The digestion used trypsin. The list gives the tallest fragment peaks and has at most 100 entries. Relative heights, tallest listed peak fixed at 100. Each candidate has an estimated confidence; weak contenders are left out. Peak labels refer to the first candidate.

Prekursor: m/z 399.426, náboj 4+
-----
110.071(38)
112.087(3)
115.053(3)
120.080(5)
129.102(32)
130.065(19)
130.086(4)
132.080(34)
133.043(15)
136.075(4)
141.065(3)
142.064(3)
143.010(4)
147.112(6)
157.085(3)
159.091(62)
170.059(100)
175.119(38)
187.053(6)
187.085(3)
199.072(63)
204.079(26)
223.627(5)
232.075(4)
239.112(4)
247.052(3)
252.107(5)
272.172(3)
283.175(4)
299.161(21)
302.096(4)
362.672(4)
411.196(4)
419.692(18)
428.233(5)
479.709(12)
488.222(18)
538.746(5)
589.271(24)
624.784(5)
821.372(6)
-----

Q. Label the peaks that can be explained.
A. {"175.119": "y1", "223.627": "y3(2+)", "362.672": "y5(2+)", "419.692": "y6(2+)", "488.222": "y7(2+)", "538.746": "y8(2+)", "589.271": "y9(2+)", "624.784": "y10(2+)", "428.233": "y3-18", "479.709": "y7-17(2+)", "411.196": "int(ATTH)", "110.071": "imm. H", "112.087": "imm. R-17", "133.043": "imm. C(cam)", "136.075": "imm. Y", "159.091": "imm. W"}

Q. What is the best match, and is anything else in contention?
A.
* WC[Carbamidomethyl]ATTHNYDRDR | almost certain

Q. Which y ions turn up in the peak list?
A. y1, y3, y5, y6, y7, y8, y9 and y10.

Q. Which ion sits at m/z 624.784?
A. The peak at m/z 624.784 is y10(2+): the last 10 residues (ATTHNYDRDR), charge 2+.